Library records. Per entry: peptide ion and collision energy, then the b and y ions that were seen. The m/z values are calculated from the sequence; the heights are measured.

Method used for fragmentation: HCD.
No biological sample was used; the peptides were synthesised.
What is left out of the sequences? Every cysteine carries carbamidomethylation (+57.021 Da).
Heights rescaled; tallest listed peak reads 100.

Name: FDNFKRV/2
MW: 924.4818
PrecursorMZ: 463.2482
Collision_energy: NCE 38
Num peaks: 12
118.086 3 y(1)
263.103 36 b(2)
274.187 31 y(2)
275.179 11 y(4)++
332.200 14 y(5)++
377.146 11 b(3)
389.714 16 y(6)++
402.282 59 y(3)
404.709 2 b(6)++
549.351 75 y(4)
663.394 100 y(5)
778.421 88 y(6)

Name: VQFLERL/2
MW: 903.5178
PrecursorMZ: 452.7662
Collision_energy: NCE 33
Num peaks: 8
228.134 22 b(2)
265.668 2 y(4)++
288.203 8 y(2)
375.203 2 b(3)
417.246 14 y(3)
530.330 21 y(4)
677.398 100 y(5)
805.457 14 y(6)

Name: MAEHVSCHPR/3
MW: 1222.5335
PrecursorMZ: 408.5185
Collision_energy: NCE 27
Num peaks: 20
175.119 8 y(1)
203.085 12 b(2)
205.119 2 y(3)++
272.172 44 y(2)
285.134 3 y(4)++
328.650 8 y(5)++
332.127 3 b(3)
378.185 10 y(6)++
409.231 14 y(3)
446.714 74 y(7)++
469.186 4 b(4)
511.235 22 y(8)++
546.754 100 y(9)++
568.255 3 b(5)
569.261 15 y(4)
655.287 3 b(6)
656.293 66 y(5)
755.362 43 y(6)
815.317 3 b(7)
892.421 4 y(7)

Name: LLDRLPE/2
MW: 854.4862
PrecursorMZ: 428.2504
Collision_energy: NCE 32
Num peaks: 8
227.175 5 b(2)
245.113 30 y(2)
315.166 4 y(5)++
498.303 24 b(4)
514.298 17 y(4)
611.388 8 b(5)
629.325 100 y(5)
742.409 67 y(6)

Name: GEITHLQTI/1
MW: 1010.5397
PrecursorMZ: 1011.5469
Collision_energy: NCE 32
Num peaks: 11
132.102 3 y(1)
300.155 6 b(3)
361.208 19 y(3)
401.203 15 b(4)
538.262 99 b(5)
611.351 33 y(5)
651.346 100 b(6)
712.399 17 y(6)
779.405 59 b(7)
825.483 5 y(7)
880.452 20 b(8)

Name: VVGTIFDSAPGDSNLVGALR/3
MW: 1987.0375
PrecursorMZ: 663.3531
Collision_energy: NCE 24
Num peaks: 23
175.119 8 y(1)
199.144 25 b(2)
258.169 3 y(5)++
288.203 6 y(2)
314.711 3 y(6)++
357.213 7 b(4)
359.240 8 y(3)
416.262 94 y(4)
470.297 11 b(5)
515.330 100 y(5)
549.799 84 y(11)++
617.366 3 b(6)
628.414 17 y(6)
759.881 6 y(15)++
816.423 3 y(16)++
829.489 6 y(8)
890.462 22 b(9)
895.458 12 y(18)++
944.992 4 y(19)++
1001.537 7 y(10)
1098.590 25 y(11)
1159.563 3 b(12)
1360.638 8 b(14)

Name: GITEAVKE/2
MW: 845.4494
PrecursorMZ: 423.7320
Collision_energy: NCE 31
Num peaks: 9
148.060 17 y(1)
171.113 35 b(2)
272.160 7 b(3)
276.155 100 y(2)
375.224 19 y(3)
401.203 18 b(4)
446.261 45 y(4)
575.304 29 y(5)
676.351 64 y(6)

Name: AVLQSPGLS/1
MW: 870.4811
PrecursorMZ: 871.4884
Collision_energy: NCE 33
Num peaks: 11
171.113 23 b(2)
219.134 10 y(2)
276.155 5 y(3)
284.197 19 b(3)
373.208 100 y(4)
412.255 8 b(4)
460.240 34 y(5)
499.287 17 b(5)
596.340 2 b(6)
653.362 3 b(7)
766.446 2 b(8)

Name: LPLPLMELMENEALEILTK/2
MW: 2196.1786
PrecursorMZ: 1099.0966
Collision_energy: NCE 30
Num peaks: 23
147.113 14 y(1)
211.144 100 b(2)
248.160 30 y(2)
324.228 24 b(3)
361.245 33 y(3)
421.281 17 b(4)
474.329 26 y(4)
534.365 7 b(5)
603.371 16 y(5)
716.455 5 y(6)
787.492 12 y(7)
794.448 18 b(7)
907.532 5 b(8)
937.486 25 y(16)++
1030.578 18 y(9)
1038.573 6 b(9)
1159.620 21 y(10)
1167.615 5 b(10)
1290.661 31 y(11)
1403.745 22 y(12)
1532.788 13 y(13)
1663.828 4 y(14)
1873.965 6 y(16)

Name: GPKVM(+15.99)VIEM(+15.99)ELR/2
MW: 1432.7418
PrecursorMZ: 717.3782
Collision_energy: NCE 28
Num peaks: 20
155.081 29 b(2)
175.119 17 y(1)
283.176 57 b(3)
288.203 31 y(2)
382.245 100 b(4)
417.246 4 y(3)
529.280 22 b(5)
564.281 6 y(4)
628.349 24 b(6)
640.341 39 y(10)++
688.867 16 y(11)++
693.324 26 y(5)
741.433 13 b(7)
806.408 32 y(6)
870.475 5 b(8)
905.476 42 y(7)
1052.511 62 y(8)
1146.553 5 b(10)
1151.580 42 y(9)
1279.675 11 y(10)

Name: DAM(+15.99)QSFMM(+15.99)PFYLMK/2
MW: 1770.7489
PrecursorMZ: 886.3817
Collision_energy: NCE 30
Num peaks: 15
147.113 42 y(1)
187.071 15 b(2)
278.153 46 y(2)
334.107 52 b(3)
391.237 47 y(3)
462.165 18 b(4)
549.197 26 b(5)
554.301 31 y(4)
696.266 7 b(6)
701.369 16 y(5)
798.422 100 y(6)
1076.498 35 y(8)
1223.566 41 y(9)
1310.598 45 y(10)
1438.657 15 y(11)

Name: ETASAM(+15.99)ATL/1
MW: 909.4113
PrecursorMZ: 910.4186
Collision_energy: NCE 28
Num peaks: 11
231.098 9 b(2)
233.150 18 y(2)
304.187 9 y(3)
389.167 18 b(4)
451.222 96 y(4)
522.259 33 y(5)
607.239 100 b(6)
609.291 20 y(6)
678.276 78 b(7)
680.328 20 y(7)
779.324 51 b(8)